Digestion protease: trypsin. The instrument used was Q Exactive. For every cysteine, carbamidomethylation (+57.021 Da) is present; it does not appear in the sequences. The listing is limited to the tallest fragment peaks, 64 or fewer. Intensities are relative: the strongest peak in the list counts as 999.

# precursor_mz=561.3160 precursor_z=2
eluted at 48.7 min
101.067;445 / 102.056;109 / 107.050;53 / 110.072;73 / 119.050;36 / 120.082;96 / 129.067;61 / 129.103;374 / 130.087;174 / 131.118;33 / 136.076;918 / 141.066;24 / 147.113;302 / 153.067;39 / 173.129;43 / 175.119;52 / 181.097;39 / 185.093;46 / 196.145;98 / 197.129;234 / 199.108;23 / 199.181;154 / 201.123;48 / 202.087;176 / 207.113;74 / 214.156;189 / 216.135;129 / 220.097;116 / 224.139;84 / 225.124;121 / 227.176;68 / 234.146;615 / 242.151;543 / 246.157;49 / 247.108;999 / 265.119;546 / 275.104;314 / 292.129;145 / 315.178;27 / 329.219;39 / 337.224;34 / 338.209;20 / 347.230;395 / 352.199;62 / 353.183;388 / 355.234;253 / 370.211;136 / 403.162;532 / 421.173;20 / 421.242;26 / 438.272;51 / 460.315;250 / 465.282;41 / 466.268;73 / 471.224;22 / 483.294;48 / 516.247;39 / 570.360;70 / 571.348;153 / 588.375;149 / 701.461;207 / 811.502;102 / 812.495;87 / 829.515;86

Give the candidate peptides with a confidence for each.
EYQLQILSK
P(correct): 99%

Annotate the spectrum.
102.056 -> a1, 129.103 -> y1-H2O, 130.087 -> y1-NH3, 136.076 -> imm. Y, 147.113 -> y1, 173.129 -> internal LS-CO, 199.181 -> internal IL-CO, 201.123 -> internal LS, 214.156 -> internal QL-CO, 216.135 -> y2-H2O, 227.176 -> internal IL, 234.146 -> y2, 242.151 -> internal QL, 265.119 -> a2, 275.104 -> b2-H2O, 292.129 -> internal YQ, 329.219 -> y3-H2O, 347.230 -> y3, 355.234 -> internal LQI, 370.211 -> internal QLQ, 403.162 -> b3-H2O, 421.173 -> b3, 460.315 -> y4, 483.294 -> internal QLQI, 516.247 -> b4-H2O, 570.360 -> y5-H2O, 571.348 -> y5-NH3, 588.375 -> y5, 701.461 -> y6, 811.502 -> y7-H2O, 812.495 -> y7-NH3, 829.515 -> y7

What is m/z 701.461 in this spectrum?
Assignment for m/z 701.461: y6, i.e. the last 6 residues (LQILSK), charge 1+.

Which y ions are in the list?
y1, y2, y3, y4, y5, y6 and y7.

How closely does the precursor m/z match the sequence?
From the calculated m/z, 561.3137, an error of +4.1 ppm follows.

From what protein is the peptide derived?
DNA-directed RNA polymerase subunit alpha (rpoA, A0A0B7GX48, Treponema phagedenis), residues 132 to 140.